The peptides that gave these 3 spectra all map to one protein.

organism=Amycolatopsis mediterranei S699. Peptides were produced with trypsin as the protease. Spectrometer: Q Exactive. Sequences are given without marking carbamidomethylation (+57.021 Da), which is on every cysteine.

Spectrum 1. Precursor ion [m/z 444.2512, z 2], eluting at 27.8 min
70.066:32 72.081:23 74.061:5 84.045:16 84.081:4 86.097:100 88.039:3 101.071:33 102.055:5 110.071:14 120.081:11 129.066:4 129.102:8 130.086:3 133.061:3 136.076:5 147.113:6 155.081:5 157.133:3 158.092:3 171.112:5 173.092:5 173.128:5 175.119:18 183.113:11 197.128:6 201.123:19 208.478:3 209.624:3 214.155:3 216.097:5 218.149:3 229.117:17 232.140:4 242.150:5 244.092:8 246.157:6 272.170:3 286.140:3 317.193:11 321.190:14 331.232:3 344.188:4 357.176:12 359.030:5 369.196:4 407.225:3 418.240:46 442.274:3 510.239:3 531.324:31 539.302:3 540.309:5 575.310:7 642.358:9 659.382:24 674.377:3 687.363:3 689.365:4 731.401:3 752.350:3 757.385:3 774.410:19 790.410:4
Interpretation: LDQLTAAR, probability 99%
Ions assigned: 86.10 is Imm-L/I; 418.24 is y4+; 101.07 is Imm-Q; 531.32 is y5+; 659.38 is y6+; 774.41 is y7+; 201.12 is a2+; 175.12 is y1+; 229.12 is b2+; 84.05 is Imm-Q-NH3; 321.19 is y6-H2O++; 357.18 is b3+; 317.19 is y3+; 244.09 is int DQ; 246.16 is y2+; 155.08 is int TA-H2O; 173.09 is int TA; 216.10 is int DQ-CO; 242.15 is int QL; 74.06 is Imm-T; 158.09 is y1-NH3+; 757.39 is y7-NH3+; 88.04 is Imm-D; 214.16 is int QL-CO; 209.62 is y4++

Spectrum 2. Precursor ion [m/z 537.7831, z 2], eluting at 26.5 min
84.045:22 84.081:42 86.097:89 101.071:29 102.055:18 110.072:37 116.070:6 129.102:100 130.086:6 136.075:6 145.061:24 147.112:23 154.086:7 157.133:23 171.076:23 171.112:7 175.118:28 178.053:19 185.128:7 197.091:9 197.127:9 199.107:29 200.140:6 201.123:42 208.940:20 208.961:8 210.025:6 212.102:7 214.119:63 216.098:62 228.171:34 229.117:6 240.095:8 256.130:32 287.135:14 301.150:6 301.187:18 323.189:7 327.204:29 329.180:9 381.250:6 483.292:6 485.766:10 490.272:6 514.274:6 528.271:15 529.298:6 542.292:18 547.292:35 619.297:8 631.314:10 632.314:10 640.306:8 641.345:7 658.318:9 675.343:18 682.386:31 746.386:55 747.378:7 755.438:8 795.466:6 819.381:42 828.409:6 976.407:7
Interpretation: SGAIAQGPM(ox)VK, probability 99%
Ions assigned: 129.10 is y1-H2O+; 86.10 is Imm-L/I; 216.10 is b3+; 746.39 is y7+; 84.08 is Imm-K-NH3; 547.29 is y5+; 228.17 is y2-H2O+; 682.39 is y7-CH4SO+; 101.07 is Imm-Q; 145.06 is b2+; 147.11 is y1+; 84.05 is Imm-Q-NH3; 675.34 is y6+; 301.19 is a4+; 528.27 is b6+; 658.32 is y6-NH3+; 329.18 is b4+; 490.27 is y4+; 130.09 is y1-NH3+; 483.29 is y5-CH4SO+

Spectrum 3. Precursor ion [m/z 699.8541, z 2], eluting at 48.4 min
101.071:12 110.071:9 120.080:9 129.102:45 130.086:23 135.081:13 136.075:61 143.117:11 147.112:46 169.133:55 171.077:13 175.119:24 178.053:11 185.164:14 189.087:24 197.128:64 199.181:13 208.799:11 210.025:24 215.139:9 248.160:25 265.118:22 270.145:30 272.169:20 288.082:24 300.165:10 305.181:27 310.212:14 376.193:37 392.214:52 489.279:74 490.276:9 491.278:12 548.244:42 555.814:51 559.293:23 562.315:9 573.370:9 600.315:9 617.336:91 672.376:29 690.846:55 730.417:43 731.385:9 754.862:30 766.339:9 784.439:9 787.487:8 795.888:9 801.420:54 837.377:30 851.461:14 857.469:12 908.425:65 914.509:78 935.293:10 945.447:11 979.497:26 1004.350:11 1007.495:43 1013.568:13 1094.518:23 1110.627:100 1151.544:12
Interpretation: RFEDAFAAVSGTK, probability 99%
Ions assigned: 908.43 is b8+; 690.85 is prec-H2O++; 392.21 is y4+; 147.11 is y1+; 129.10 is y1-H2O+; 1007.50 is b9+; 548.24 is b4+; 837.38 is b7+; 305.18 is y3+; 979.50 is a9+; 248.16 is y2+; 1094.52 is b10+; 130.09 is y1-NH3+; 851.46 is y9+; 491.28 is y5+; 1151.54 is b11+; 766.34 is b6+; 120.08 is Imm-F; 562.32 is y6+
Probably mixed in: TSVPVIELNNGVR, 2+, precursor 699.39. Ions: 175.12 is y1+; 189.09 is b2+; 559.29 is y5+; 672.38 is y6+; 801.42 is y7+; 1013.57 is y9+; 1110.63 is y10+

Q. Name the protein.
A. Aminotransferase (RAM_01055, A0A9R0NQF5).

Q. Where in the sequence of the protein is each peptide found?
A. SGAIAQGPMVK (22-32), RFEDAFAAVSGTK (33-45), LDQLTAAR (237-244).

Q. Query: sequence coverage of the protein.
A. They cover 32 of 368 residues (9%).